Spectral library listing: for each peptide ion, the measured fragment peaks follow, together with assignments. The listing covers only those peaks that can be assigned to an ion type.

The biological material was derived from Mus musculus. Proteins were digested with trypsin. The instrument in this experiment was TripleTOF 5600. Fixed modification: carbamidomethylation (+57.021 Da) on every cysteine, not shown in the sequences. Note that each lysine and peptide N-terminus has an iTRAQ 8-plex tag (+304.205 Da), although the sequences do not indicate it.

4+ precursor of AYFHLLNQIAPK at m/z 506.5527
110.070 | 600 [immonium H]
136.075 | 57 [immonium Y]
251.151 | 53 [HL internal]
285.135 | 48 [FH internal]
305.209 | 78 [cleaved tag]
348.253 | 35 [a1]
376.247 | 344 [b1]
448.197 | 42 [YFH internal]
451.313 | 342 [y1]
511.312 | 125 [a2]
539.310 | 438 [b2]
548.369 | 550 [y2]
619.403 | 44 [y3]
658.377 | 248 [a3]
686.379 | 999 [b3]
795.442 | 197 [a4]
823.436 | 799 [b4]
908.528 | 36 [a5]
936.526 | 61 [b5]
1049.605 | 105 [b6]
1163.646 | 189 [b7]
1291.707 | 125 [b8]
ID confidence: 0.99